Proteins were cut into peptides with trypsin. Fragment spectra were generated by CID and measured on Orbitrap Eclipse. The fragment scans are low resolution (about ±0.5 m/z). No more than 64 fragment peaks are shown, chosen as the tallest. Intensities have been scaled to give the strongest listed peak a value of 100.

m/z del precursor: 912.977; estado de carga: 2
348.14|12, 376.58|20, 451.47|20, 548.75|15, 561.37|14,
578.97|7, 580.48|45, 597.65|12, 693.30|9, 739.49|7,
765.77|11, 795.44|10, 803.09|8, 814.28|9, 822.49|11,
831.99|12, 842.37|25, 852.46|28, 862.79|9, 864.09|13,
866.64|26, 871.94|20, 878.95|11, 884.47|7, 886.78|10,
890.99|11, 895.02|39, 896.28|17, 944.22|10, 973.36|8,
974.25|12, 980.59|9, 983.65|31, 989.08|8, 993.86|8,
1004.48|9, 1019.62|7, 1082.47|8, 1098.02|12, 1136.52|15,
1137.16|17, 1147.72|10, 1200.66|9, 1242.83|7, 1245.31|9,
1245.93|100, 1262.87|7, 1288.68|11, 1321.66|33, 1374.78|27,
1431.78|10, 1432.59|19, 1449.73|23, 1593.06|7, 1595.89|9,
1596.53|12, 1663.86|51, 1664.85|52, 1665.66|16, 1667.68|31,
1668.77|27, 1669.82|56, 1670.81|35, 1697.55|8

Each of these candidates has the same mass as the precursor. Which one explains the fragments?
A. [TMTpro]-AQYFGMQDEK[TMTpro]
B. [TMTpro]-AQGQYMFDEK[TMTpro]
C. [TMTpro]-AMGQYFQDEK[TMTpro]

B, [TMTpro]-AQGQYMFDEK[TMTpro].

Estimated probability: 0.99
What each peak is: 376.58 is b1, 451.47 is y1, 561.37 is b3, 580.48 is y2, 842.37 is y4, 852.46 is b5, 973.36 is y5, 983.65 is b6, 1136.52 is y6, 1245.93 is b8, 1321.66 is y8, 1374.78 is b9, 1431.78 is y9-H2O, 1449.73 is y9